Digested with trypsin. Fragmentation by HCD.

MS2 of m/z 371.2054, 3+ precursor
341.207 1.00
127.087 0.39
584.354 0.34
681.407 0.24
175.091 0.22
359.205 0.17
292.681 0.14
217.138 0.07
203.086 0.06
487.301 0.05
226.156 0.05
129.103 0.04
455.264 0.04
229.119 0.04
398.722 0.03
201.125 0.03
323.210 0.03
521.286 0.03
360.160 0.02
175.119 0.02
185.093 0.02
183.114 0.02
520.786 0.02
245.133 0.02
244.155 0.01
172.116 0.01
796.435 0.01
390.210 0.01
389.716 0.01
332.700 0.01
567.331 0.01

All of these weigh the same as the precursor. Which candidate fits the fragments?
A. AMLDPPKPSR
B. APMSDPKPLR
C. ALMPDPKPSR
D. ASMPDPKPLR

Candidate A: AMLDPPKPSR. Series b and y, matched ions: 13 for A, 2 for B, 9 for C and 2 for D.

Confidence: confident
Assignments: 341.207 [y6^2] | 584.354 [y5] | 681.407 [y6] | 175.091 [a2] | 359.205 [y3] | 292.681 [y5^2] | 217.138 [int ML-CO] | 203.086 [b2] | 487.301 [y4] | 226.156 [int PK] | 455.264 [y8^2] | 229.119 [int LD] | 398.722 [y7^2] | 201.125 [int LD-CO] | 323.210 [int PPK] | 360.160 [int MLD] | 175.119 [y1] | 185.093 [int PS] | 520.786 [y9^2] | 245.133 [int ML] | 244.155 [y4^2] | 796.435 [y7] | 390.210 [y7-NH3^2] | 389.716 [y7-H2O^2] | 567.331 [y5-NH3]